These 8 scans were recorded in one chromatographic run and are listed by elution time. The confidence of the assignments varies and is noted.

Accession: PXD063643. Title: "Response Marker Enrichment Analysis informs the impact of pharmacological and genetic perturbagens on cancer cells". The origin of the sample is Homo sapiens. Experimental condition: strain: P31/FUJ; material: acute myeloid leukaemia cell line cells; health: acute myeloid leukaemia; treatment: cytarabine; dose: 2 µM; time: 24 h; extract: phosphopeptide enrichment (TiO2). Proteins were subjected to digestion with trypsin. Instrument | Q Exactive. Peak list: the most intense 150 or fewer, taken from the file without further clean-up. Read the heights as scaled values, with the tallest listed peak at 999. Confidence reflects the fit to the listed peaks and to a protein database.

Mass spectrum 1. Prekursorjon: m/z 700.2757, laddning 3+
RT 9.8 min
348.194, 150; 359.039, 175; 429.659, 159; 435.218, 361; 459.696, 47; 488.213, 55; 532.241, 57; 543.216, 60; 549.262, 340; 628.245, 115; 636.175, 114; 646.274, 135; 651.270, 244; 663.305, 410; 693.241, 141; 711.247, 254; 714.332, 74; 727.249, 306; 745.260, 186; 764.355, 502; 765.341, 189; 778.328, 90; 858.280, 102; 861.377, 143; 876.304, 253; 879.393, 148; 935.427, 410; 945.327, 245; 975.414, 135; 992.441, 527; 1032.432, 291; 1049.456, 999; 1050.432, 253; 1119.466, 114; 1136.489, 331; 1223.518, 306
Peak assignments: y3 +NSK (348.194); y4 +S (435.218); y5 +N (549.262); y6 +N (663.305); y7 +T (764.355); y9 +GN (935.427); y10 +G (992.441); y11 +G (1049.456); y12 +S (1136.489); y13 +S (1223.518); b7 (745.260); b8 +M (876.304); y5-NH3 (532.241); y6-NH3 (646.274); y8-NH3 (861.377); y9-NH3(2+) (459.696); y10-NH3 (975.414); y10-NH3(2+) (488.213); y11-NH3 (1032.432); y12-NH3 (1119.466); b7-H2O (727.249); b8-H3PO4 (778.328); b8-H2O (858.280); b9-H2O (945.327)
Sequence: KM[+15.9949]S[+79.9663]GGSTMSSGGGNTNNSNSK (0.80); alternatively KM[+15.9949]SGGS[+79.9663]TMSSGGGNTNNSNSK (0.15)
The site of the modification is ambiguous.
Protein match: LIM domain-binding protein 1 (LDB1, Q86U70)
Location: 300-320
Taxon: Homo sapiens

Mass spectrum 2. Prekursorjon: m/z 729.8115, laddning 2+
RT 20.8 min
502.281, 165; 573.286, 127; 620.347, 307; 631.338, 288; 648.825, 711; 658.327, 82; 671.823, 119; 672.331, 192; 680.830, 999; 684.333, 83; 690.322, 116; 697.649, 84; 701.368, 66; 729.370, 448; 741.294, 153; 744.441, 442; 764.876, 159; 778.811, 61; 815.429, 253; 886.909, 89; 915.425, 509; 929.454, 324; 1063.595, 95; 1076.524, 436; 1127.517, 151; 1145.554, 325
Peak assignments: y4 (502.281); y6 +QA (701.368); y7 +N (815.429); y8 +N (929.454); y9 +F (1076.524); y6-NH3 (684.333); y10-H3PO4 (1145.554); y10-H3PO4(2+) (573.286); parent-H3PO4(2+) (680.830)
Sequence: SQS[+79.9663]FNNQAFHAK (0.80); alternatively S[+79.9663]QSFNNQAFHAK (0.15)
The site of the modification is ambiguous.
Protein match: Serine/threonine-protein phosphatase 4 regulatory subunit 4 (PPP4R4, Q6NUP7)
Location: 773-784
Taxon: Homo sapiens

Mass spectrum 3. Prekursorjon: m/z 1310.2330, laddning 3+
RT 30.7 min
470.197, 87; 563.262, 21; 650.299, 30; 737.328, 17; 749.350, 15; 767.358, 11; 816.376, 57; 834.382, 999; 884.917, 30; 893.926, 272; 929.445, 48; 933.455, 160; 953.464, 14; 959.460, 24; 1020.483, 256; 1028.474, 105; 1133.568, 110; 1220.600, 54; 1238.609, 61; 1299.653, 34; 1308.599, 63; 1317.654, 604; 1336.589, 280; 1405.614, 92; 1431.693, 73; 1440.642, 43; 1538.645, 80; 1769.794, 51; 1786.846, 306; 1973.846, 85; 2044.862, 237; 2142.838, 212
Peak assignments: y5 (563.262); y6 +S (650.299); y7 +S (737.328); y8 +P (834.382); y9 +V (933.455); y10 +S (1020.483); y11 +L (1133.568); y12 +S (1220.600); y13 +P (1317.654); y14 +N (1431.693); y18 (1786.846); y18(2+) (893.926); y19(2+) +A (929.445); b9 (959.460); b12 +S[+79.9663]PI (1336.589); b14 +SD (1538.645); b20 (2142.838); y8-H2O (816.376); y13-H2O (1299.653); y18-H2O(2+) (884.917); b10-H3PO4 (1028.474); b12-H3PO4 (1238.609); b13-H2O (1405.614); b20-H3PO4 (2044.862); a12 (1308.599); int. PGNSN (470.197)
Sequence: AETASQSQRS[+79.9663]PISDNSGC[+57.0215]DAPGNSNPSLSVPSSAESEK (0.75); alternatively AETAS[+79.9663]QSQRSPISDNSGC[+57.0215]DAPGNSNPSLSVPSSAESEK (0.05)
The site of the modification is ambiguous.

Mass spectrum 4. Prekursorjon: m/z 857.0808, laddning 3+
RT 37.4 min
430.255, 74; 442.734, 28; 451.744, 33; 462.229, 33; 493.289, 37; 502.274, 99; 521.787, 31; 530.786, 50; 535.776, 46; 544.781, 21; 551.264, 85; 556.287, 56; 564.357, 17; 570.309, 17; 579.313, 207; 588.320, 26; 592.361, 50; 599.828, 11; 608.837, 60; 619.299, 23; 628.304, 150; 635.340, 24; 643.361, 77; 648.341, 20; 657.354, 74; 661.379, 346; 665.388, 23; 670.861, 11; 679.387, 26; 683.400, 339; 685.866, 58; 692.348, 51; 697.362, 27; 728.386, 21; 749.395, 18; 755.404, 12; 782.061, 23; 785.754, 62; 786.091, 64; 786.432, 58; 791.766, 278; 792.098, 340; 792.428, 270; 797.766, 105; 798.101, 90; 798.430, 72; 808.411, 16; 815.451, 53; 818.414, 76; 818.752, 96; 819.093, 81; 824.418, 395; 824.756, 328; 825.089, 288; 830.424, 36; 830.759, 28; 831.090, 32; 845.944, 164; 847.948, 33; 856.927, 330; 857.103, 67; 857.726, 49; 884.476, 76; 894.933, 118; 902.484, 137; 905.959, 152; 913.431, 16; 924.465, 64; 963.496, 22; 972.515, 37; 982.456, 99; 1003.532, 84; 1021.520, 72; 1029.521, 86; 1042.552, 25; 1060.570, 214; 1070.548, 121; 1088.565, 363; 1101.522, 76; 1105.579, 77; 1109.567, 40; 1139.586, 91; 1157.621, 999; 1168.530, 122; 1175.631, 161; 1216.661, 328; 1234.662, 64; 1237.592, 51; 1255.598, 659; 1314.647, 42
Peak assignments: y5 (683.400); y9 (1101.522); y9(2+) (551.264); y11 +PG (1255.598); y11(2+) (628.304); y12(2+) +K (692.348); y16(2+) (905.959); b5 (493.289); b6 +V (592.361); b9 +S[+79.9663]PG (913.431); b12 +SWK (1314.647); y9-H3PO4 (1003.532); y9-H3PO4(2+) (502.274); y10-H3PO4 (1060.570); y10-H3PO4(2+) (530.786); y11-H3PO4 (1157.621); y11-H2O (1237.592); y11-H3PO4(2+) (579.313); y11-H2O(2+) (619.299); y12-H3PO4(2+) (643.361); y21-H3PO4(2+) (1109.567); b7-H3PO4 (661.379); b9-H3PO4 (815.451); b10-H3PO4 (902.484); b10-H2O (982.456); b10-H3PO4(2+) (451.744); b11-H3PO4 (1088.565); b11-H2O (1168.530); b11-H3PO4(2+) (544.781); b12-H3PO4 (1216.661); b12-H3PO4(2+) (608.837); b13-H3PO4(2+) (657.354); b14-H3PO4(2+) (685.866); b18-H3PO4(2+) (894.933); b20-H3PO4(2+) (1021.520); parent-H3PO4(3+) (824.418); int. PGSWK (556.287); parent-H3PO4(3+) 13C (824.756); parent-H3PO4(3+) 13C2 (825.089)
Sequence: RPAPAVS[+79.9663]PGSWKPGPPGS[+79.9663]PRPWK (0.98)
Chemical formula: C112H171N33O33P2
Protein match: Chromosome alignment-maintaining phosphoprotein 1 (CHAMP1, Q96JM3)
Location: 302-324
Taxon: Homo sapiens

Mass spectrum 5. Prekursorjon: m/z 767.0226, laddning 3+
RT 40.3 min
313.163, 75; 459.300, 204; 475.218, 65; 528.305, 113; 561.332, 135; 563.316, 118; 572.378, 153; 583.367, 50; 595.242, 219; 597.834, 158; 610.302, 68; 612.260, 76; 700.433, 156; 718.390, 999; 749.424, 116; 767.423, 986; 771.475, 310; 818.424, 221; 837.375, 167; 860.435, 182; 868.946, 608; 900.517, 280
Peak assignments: y4 (459.300); y5 +I (572.378); y6 +Q (700.433); y7 +A (771.475); y8 +E (900.517); y10(2+) +PQ (563.316); y11-H3PO4(2+) (597.834); y16-H3PO4(2+) (868.946)
Sequence: [-17.0265]-QQPQPSQTES[+79.9663]PQEAQIIQAK (0.80); alternatively [-17.0265]-QQPQPS[+79.9663]QTESPQEAQIIQAK (0.05)
The site of the modification is ambiguous.
Protein match: G1/S-specific cyclin-E2 (CCNE2, O96020)
Location: 12-31
Taxon: Homo sapiens

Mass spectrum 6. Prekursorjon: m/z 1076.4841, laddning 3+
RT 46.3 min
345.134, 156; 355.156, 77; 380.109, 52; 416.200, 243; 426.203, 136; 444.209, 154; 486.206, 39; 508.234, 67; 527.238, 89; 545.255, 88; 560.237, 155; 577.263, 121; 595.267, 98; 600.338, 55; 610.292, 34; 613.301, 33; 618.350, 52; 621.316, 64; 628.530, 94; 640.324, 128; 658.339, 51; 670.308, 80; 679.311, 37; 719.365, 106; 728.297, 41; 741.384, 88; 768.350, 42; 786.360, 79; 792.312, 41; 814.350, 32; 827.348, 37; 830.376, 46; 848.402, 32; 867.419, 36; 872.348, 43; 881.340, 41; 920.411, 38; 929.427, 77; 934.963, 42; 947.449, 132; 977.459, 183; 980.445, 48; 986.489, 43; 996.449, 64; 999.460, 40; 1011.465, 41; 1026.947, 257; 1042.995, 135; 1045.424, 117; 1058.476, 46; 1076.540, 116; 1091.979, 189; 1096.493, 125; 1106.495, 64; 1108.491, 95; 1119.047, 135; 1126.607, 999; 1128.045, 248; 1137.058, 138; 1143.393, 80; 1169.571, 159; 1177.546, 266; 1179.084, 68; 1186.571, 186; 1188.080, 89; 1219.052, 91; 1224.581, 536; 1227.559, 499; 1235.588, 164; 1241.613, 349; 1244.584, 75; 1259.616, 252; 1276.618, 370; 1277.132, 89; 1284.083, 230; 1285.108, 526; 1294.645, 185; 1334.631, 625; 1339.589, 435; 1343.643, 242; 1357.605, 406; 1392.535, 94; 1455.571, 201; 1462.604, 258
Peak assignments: y6 (792.312); y9 +PS[+79.9663]S (1143.393); y12 +PSK (1455.571); y12(2+) (728.297); b4 (345.134); b5 +V (444.209); b6 +T (545.255); b7 +L (658.339); y4-H3PO4 (508.234); y5-H3PO4 (595.267); y9-H3PO4 (1045.424); y12-H3PO4 (1357.605); y12-H3PO4(2+) (679.311); y25-H3PO4(2+) (1343.643); b5-H2O (426.203); b6-H2O (527.238); b7-H2O (640.324); b8-H2O (741.384); b24-H3PO4(2+) (1169.571)
Sequence: ATDGVTLTGINQTGDQSLPSKPS[+79.9663]SVSS[+79.9663]YEK (0.35); alternatively ATDGVTLTGINQTGDQSLPSKPSS[+79.9663]VSS[+79.9663]YEK (0.30); alternatively ATDGVTLTGINQTGDQSLPSKPS[+79.9663]SVS[+79.9663]SYEK (0.10); alternatively ATDGVTLTGINQTGDQSLPSKPSS[+79.9663]VS[+79.9663]SYEK (0.05)
The site of the modification is ambiguous.
Protein match: Isoform 2 of Protein kinase C and casein kinase substrate in neurons protein 2 (PACSIN2, Q9UNF0-2)
Location: 320-349
Taxon: Homo sapiens

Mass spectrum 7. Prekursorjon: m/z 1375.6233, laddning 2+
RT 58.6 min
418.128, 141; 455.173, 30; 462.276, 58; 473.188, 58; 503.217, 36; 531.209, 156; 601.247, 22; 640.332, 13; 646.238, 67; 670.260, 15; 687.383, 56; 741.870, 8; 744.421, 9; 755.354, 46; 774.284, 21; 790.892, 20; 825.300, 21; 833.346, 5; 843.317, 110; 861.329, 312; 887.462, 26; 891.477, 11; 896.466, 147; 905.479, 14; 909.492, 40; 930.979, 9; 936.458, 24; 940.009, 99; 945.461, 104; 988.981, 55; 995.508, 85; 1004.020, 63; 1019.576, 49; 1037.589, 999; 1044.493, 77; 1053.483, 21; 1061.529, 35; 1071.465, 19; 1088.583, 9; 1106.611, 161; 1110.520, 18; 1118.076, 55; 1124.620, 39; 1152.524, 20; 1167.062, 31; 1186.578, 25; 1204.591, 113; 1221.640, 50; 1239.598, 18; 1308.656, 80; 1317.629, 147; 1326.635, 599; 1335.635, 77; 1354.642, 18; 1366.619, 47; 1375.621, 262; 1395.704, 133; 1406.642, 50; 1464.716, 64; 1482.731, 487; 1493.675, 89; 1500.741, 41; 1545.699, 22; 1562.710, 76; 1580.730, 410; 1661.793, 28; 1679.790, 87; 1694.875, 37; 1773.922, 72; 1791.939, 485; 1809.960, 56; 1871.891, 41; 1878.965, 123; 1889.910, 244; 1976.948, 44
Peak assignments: y4 (462.276); y6 +PQ (687.383); y9 +PPR (1037.589); y10 +S[+79.9663] (1204.591); y12 +SD (1406.642); y13 +S (1493.675); y15 +VS (1679.790); y17 +PL (1889.910); y17(2+) (945.461); y18 +S (1976.948); y18(2+) (988.981); y20(2+) +DQ (1110.520); y21(2+) +L (1167.062); b3 +[+42.0106]-MED (418.128); b4 +L (531.209); b5 +D (646.238); b7 +QS (861.329); b9 +PL (1071.465); y10-H3PO4 (1106.611); y10-H2O (1186.578); y11-H3PO4 (1221.640); y12-H3PO4 (1308.656); y13-H3PO4 (1395.704); y14-H3PO4 (1482.731); y14-H2O (1562.710); y14-H3PO4(2+) (741.870); y16-H3PO4 (1694.875); y17-H3PO4 (1791.939); y17-H2O (1871.891); y17-H3PO4(2+) (896.466); y17-H2O(2+) (936.458); y18-H3PO4 (1878.965); y19-H3PO4(2+) (1004.020); y19-NH3(2+) (1044.493); y20-H3PO4(2+) (1061.529); y21-H3PO4(2+) (1118.076); b7-H2O (843.317); b10-H2O (1152.524); a4 (503.217); parent-H3PO4(2+) (1326.635); parent-H2O(2+) (1366.619); parent(2+) (1375.621); int. EDLD (473.188)
Sequence: [+42.0106]-MEDLDQSPLVSSSDS[+79.9663]PPRPQPAFK (0.99)
Chemical formula: C115H181N30O44PS
Protein match: Reticulon-4 (RTN4, Q9NQC3)
Location: 1-24
Taxon: Homo sapiens

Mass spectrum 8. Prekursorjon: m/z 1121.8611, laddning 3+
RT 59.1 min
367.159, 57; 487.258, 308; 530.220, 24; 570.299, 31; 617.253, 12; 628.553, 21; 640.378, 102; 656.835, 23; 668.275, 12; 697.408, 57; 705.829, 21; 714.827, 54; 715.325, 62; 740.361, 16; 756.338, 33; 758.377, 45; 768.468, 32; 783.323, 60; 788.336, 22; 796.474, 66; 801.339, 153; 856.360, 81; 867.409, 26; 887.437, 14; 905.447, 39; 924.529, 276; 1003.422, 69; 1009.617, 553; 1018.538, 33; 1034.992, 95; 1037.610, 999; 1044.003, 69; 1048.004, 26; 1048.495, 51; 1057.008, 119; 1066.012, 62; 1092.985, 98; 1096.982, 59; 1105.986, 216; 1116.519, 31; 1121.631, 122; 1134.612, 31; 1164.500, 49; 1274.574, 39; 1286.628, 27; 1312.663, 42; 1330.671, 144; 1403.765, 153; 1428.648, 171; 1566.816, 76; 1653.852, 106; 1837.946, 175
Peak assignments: y5 (487.258); y6 +T[+79.9663] (668.275); y8 +ST (856.360); y9 +F (1003.422); y10 +L (1116.519); y12 +GT (1274.574); y14 +PG (1428.648); y14(2+) (714.827); b6 (640.378); b7 +G (697.408); b8 +V (796.474); b9 +Q (924.529); b10 +L (1037.610); b14 (1403.765); b15 +Y (1566.816); b16 +S (1653.852); y6-H3PO4 (570.299); y8-H3PO4 (758.377); y9-H3PO4 (905.447); y10-H3PO4 (1018.538); y14-H3PO4 (1330.671); y14-H2O(2+) (705.829); y15-H3PO4(2+) (756.338); b18-H3PO4 (1837.946); a8 (768.468); a10 (1009.617); int. PPGD (367.159); int. PPGDYS (617.253); y14(2+) 13C (715.325)
Sequence: RVVLGDGVQLPPGDYSTT[+79.9663]PGGTLFSTT[+79.9663]PGGTR (0.75); alternatively RVVLGDGVQLPPGDYS[+79.9663]TTPGGTLFSTT[+79.9663]PGGTR (0.15); alternatively RVVLGDGVQLPPGDYST[+79.9663]TPGGTLFSTT[+79.9663]PGGTR (0.05)
The site of the modification is ambiguous.
Protein match: Eukaryotic translation initiation factor 4E-binding protein 1 (EIF4EBP1, Q13541)
Location: 20-51
Taxon: Homo sapiens